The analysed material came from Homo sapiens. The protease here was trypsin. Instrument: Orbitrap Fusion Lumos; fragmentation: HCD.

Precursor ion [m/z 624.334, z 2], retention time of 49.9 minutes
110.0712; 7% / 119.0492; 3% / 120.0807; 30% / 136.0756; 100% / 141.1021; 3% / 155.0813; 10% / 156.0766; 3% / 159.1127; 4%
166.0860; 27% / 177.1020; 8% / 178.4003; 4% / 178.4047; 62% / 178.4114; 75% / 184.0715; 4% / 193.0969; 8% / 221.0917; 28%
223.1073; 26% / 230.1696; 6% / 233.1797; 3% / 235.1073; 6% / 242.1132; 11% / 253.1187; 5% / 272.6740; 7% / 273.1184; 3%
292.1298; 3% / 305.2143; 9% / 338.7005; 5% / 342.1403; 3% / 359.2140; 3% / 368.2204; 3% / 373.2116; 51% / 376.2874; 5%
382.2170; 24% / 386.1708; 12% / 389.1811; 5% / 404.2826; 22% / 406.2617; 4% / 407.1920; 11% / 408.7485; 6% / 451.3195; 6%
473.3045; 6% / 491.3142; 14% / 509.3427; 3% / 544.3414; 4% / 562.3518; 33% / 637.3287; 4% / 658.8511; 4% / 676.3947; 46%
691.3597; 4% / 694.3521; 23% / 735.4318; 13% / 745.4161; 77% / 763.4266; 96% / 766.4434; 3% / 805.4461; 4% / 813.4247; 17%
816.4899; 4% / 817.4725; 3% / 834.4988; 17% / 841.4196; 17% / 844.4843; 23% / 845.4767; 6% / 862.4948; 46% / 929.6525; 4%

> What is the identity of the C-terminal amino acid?
Phenylalanine, F.

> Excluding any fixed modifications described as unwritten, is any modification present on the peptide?
Yes; a TMTpro tag on the N-terminus.

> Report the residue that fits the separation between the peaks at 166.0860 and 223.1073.
The separation is 57.0213, consistent with glycine (G) at residue mass 57.0215.

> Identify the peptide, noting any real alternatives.
[TMTpro]-VSANSVYGF
ID confidence: confident, 99%

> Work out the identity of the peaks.
y1 (166.0860); y2 (223.1073); y3 (386.1708); b1 (404.2826); b2 (491.3142); b3 (562.3518); b4 (676.3947); b5 (763.4266); b6 (862.4948); b2-H2O (473.3045); b3-H2O (544.3414); b5-H2O (745.4161); b6-H2O (844.4843); a1 (376.2874); a5 (735.4318); a6 (834.4988); int(YG-CO) (193.0969); int(YG) (221.0917); int(SAN) (273.1184); int(SVYG) (407.1920); F immonium (120.0807); Y immonium (136.0756); whole tag (305.2143)

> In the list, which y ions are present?
y1, y2 and y3.

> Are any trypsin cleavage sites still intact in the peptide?
Zero missed sites.